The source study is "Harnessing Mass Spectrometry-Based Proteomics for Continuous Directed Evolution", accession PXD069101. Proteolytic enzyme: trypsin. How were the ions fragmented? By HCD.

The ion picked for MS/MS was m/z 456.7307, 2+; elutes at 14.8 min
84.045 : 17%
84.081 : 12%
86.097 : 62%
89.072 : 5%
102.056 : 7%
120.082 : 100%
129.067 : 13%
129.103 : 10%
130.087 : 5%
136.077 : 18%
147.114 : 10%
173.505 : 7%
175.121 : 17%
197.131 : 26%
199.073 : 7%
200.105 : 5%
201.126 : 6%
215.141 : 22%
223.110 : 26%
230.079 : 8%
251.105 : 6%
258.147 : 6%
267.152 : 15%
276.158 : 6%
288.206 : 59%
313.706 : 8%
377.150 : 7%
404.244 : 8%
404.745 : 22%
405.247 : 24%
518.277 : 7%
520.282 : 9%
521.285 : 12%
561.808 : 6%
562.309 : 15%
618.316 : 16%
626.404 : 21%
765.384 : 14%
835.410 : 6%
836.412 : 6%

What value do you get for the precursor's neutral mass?
Result 911.447 Da; calc: (m/z − 1.00728) × 2.

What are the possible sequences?
FFDNIEK
Confidence in the match: 95%
Other contenders: none found

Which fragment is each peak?
84.045 → immonium E-H2O
84.081 → immonium K-NH3
86.097 → immonium L/I
102.056 → immonium E
120.082 → immonium F
129.103 → y1-H2O
130.087 → y1-NH3
147.114 → y1
258.147 → y2-H2O
267.152 → a2
276.158 → y2
618.316 → y5
765.384 → y6

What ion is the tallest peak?
Peak at m/z 120.082, assigned immonium F: the immonium ion of phenylalanine.

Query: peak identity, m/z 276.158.
The ion y2 accounts for m/z 276.158: the last 2 residues (EK), charge 1+.